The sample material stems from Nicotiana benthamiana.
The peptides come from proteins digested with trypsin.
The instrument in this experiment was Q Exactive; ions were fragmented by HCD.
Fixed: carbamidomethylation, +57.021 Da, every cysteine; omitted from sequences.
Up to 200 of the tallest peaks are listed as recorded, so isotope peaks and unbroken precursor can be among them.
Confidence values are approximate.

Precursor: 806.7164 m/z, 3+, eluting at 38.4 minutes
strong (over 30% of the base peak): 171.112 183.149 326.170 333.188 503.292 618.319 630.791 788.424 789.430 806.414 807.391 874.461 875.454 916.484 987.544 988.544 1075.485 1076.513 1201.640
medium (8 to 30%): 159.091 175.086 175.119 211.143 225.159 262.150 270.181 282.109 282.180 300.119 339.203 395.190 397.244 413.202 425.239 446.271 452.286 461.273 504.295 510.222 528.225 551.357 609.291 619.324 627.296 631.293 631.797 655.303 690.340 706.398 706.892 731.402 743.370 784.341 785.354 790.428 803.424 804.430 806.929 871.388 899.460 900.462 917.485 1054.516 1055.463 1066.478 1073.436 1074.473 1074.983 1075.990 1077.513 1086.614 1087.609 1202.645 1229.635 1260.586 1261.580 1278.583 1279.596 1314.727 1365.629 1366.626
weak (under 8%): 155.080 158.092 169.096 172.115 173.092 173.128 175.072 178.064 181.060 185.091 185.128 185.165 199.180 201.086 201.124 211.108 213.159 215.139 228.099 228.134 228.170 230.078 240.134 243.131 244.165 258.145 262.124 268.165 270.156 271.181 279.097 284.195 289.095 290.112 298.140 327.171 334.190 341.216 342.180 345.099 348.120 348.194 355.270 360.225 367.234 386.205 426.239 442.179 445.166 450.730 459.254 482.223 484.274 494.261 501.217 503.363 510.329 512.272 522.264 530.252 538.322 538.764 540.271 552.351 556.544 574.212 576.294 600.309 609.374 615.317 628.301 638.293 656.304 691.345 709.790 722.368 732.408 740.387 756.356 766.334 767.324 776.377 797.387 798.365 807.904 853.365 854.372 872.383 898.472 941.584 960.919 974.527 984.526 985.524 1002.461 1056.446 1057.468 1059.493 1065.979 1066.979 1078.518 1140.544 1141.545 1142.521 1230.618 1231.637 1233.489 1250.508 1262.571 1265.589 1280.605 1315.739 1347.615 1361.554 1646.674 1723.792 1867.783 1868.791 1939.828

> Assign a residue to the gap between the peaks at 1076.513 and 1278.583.
Gap 202.070: tryptophan (W) with oxidation, residue mass 202.074.

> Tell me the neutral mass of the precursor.
It comes to 2417.127 Da, via (m/z − 1.00728) × 3.

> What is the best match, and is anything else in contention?
  GLVPLAGSNDESW(ox)CQGLDGLASR, very likely, 90%

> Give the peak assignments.
158.092 -> y1-17 | 159.091 -> W immonium | 171.112 -> b2 | 172.115 -> b2 iso1 | 175.119 -> y1 | 183.149 -> int. PL-28 | 185.128 -> int. LA | 185.165 -> int. LV-28 | 211.143 -> int. PL | 213.159 -> int. LV | 230.078 -> int. ND | 262.150 -> y2 | 270.181 -> b3 | 271.181 -> b3 iso1 | 282.180 -> int. PLA | 289.095 -> int. CQ | 290.112 -> int. SW(ox) | 333.188 -> y3 | 334.190 -> y3 iso1 | 339.203 -> int. PLAG | 367.234 -> b4 | 386.205 -> y8-17^2 | 446.271 -> y4 | 503.292 -> y5 | 504.295 -> y5 iso1 | 530.252 -> y10-17^2 | 538.764 -> y10^2 | 551.357 -> b6 | 600.309 -> y6-18 | 618.319 -> y6 | 619.324 -> y6 iso1 | 630.791 -> y11-18^2 | 631.293 -> y11-18^2 iso1 | 631.797 -> y11-18^2 iso2 | 731.402 -> y7 | 732.408 -> y7 iso1 | 788.424 -> y8 | 789.430 -> y8 iso1 | 790.428 -> y8 iso2 | 853.365 -> y15-18^2 | 898.472 -> y9-18 | 899.460 -> y9-17 | 900.462 -> y9-17 iso1 | 916.484 -> y9 | 917.485 -> y9 iso1 | 1059.493 -> y10-17 | 1065.979 -> y20-18^2 | 1066.478 -> y20-17^2 | 1066.979 -> y20-17^2 iso1 | 1074.983 -> y20^2 | 1075.485 -> y20^2 iso1 | 1075.990 -> y20^2 iso2 | 1076.513 -> y10 | 1077.513 -> y10 iso1 | 1078.518 -> y10 iso2 | 1140.544 -> b12 | 1141.545 -> b12 iso1 | 1260.586 -> y11-18 | 1261.580 -> y11-18 iso1 | 1278.583 -> y11 | 1279.596 -> y11 iso1 | 1280.605 -> y11 iso2 | 1347.615 -> y12-18 | 1365.629 -> y12 | 1366.626 -> y12 iso1 | 1867.783 -> y17 | 1868.791 -> y17 iso1